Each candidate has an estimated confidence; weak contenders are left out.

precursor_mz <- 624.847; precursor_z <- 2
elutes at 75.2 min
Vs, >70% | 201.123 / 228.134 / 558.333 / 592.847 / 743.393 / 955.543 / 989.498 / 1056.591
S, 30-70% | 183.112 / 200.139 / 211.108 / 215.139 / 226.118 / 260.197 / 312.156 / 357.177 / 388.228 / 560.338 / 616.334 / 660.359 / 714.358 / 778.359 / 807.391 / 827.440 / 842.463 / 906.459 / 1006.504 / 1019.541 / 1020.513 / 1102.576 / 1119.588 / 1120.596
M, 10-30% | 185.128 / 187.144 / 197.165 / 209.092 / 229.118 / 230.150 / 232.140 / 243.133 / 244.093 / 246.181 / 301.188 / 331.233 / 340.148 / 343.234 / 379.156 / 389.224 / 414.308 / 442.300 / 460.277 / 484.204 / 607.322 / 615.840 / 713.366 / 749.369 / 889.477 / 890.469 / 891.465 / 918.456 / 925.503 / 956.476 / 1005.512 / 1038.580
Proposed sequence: KTLVM[+15.9949]AEEALK
Chance of being right: 99%
Formula: C54H97N13O18S; Share of listed intensity explained: 42%; Source protein: Small ribosomal subunit protein uS2 (rpsB, Q8KBK6); Taxon: Chlorobaculum tepidum; Residues whose order the peaks leave open: A6-E7
Assignments: {"230.15": "b2", "260.20": "y2", "331.23": "y3", "343.23": "b3", "414.31": "a4", "442.30": "b4", "460.28": "y4", "592.85": "parent-64^2+", "615.84": "parent-18^2+", "616.33": "parent-17^2+", "660.36": "y6", "743.39": "y7-64", "807.39": "y7", "842.46": "y8-64", "890.47": "a8", "906.46": "y8", "918.46": "b8", "925.50": "b9-64", "955.54": "y9-64", "989.50": "b9", "1019.54": "y9", "1038.58": "b10-64", "1056.59": "y10-64", "1102.58": "b10", "1120.60": "y10"}

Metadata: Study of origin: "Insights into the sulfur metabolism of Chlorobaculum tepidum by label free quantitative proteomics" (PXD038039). Species: Chlorobaculum tepidum TLS. Conditions of this sample: material: whole cell lysate; time: 20 hours post incubation. Peptides were produced with trypsin as the protease. Precursor fragmentation: HCD.